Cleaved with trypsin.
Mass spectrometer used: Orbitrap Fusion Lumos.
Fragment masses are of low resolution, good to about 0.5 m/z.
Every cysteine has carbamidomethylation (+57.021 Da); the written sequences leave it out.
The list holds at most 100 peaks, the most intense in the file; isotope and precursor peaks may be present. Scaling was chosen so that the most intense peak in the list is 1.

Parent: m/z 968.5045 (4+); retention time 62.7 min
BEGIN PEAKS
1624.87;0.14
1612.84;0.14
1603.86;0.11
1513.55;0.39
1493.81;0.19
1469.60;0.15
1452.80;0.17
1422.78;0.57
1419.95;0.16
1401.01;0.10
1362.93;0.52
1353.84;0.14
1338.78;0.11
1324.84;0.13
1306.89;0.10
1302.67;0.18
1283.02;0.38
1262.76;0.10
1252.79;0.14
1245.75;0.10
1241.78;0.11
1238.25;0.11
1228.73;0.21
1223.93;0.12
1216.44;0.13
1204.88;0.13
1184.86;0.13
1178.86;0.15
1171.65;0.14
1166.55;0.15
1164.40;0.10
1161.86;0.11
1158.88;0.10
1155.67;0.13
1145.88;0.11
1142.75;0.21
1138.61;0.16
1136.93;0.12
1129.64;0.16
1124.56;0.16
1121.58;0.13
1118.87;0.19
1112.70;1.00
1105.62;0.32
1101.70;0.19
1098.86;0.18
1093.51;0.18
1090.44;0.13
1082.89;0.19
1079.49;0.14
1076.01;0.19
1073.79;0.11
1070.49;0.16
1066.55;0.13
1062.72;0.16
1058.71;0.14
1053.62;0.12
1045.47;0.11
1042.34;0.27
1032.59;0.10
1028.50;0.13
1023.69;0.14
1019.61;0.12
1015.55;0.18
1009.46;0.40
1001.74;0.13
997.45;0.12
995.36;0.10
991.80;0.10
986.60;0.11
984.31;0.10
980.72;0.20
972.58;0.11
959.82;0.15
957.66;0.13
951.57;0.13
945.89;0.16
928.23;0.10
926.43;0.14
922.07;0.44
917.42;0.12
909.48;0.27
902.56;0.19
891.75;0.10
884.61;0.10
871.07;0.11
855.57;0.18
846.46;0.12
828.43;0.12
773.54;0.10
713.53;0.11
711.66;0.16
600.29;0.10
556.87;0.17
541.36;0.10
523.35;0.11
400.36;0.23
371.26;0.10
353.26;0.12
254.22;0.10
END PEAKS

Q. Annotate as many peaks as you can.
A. [(400.36, "y4"), (773.54, "y7"), (902.56, "y8"), (1015.55, "y9"), (1112.70, "y10"), (556.87, "y10^2+"), (1422.78, "y13"), (1493.81, "y14"), (1624.87, "y15"), (1062.72, "y20^2+"), (1283.02, "y24^2+"), (1362.93, "y25^2+"), (1513.55, "y28^2+"), (846.46, "b9"), (541.36, "b6-18"), (828.43, "b9-18"), (1129.64, "b12-18"), (1009.46, "b20^2+ or y28^3+")]

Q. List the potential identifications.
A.
1. STPSSVSTVSTICPTELKAATKMAPNVPLEMELPGVK (prob. 99%)

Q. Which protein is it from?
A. PDZ and LIM domain protein 3 (PDLIM3, A0A6J0UD35), residues 148 to 184.